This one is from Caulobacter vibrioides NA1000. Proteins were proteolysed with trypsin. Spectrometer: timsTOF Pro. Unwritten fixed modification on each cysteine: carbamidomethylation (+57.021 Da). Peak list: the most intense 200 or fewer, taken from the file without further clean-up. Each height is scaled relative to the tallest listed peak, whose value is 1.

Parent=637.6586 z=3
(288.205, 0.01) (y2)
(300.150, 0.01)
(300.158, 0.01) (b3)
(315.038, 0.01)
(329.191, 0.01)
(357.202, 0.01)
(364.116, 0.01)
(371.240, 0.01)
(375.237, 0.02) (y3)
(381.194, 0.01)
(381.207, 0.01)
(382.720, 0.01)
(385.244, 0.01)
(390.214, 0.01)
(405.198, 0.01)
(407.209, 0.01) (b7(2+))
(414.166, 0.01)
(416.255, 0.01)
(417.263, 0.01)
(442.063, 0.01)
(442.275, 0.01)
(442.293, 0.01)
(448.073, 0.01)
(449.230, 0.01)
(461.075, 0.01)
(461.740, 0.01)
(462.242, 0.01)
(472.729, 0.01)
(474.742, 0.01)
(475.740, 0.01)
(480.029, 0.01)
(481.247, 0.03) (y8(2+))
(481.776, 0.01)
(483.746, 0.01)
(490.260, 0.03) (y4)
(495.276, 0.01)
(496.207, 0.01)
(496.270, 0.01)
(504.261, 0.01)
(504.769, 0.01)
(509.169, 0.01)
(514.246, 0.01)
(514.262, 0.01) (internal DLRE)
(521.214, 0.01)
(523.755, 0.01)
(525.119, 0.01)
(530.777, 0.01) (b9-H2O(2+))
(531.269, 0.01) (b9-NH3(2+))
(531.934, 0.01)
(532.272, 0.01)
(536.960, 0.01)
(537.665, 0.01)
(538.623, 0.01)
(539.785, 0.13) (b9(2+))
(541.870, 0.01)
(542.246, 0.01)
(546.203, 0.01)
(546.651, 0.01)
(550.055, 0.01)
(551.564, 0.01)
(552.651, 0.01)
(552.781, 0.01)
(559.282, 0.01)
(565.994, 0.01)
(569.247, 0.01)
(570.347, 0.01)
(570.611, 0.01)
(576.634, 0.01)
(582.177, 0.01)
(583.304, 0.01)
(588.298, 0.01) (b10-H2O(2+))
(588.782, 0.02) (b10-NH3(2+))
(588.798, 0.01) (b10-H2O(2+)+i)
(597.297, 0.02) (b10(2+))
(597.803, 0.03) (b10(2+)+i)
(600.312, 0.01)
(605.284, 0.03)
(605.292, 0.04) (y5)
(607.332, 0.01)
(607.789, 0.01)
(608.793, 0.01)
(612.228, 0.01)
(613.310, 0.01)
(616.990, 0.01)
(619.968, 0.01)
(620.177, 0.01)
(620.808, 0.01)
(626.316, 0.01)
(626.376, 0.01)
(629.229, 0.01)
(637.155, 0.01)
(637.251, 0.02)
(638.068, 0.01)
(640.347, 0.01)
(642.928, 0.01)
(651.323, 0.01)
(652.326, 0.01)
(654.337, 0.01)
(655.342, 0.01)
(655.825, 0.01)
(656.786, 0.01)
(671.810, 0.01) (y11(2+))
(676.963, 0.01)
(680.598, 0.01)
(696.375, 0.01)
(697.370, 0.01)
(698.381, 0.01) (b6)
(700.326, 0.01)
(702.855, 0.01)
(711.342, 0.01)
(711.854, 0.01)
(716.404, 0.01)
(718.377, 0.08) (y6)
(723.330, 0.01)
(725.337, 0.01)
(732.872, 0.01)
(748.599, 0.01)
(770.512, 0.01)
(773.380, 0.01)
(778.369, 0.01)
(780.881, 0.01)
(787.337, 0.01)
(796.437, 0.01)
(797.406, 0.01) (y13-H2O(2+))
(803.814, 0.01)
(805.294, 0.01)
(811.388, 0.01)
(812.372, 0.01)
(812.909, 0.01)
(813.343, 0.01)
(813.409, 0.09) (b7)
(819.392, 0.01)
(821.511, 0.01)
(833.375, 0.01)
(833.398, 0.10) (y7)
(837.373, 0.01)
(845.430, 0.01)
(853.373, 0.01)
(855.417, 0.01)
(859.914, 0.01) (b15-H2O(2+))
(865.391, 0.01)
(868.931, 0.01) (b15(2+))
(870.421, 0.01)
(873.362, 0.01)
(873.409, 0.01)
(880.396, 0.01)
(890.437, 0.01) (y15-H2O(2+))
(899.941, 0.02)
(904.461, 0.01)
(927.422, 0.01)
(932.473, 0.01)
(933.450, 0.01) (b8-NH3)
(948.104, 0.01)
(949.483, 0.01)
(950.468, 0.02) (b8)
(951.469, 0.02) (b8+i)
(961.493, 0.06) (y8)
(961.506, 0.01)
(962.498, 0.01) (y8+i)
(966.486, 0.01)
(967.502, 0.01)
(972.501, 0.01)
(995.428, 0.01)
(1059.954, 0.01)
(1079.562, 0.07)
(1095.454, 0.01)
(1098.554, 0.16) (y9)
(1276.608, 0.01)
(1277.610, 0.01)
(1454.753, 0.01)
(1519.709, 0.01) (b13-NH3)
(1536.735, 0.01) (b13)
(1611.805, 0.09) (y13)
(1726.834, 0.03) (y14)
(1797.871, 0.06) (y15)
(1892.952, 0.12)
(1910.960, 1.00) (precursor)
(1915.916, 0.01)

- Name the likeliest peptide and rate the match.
  LADLREDHKDLDDSIR - almost certain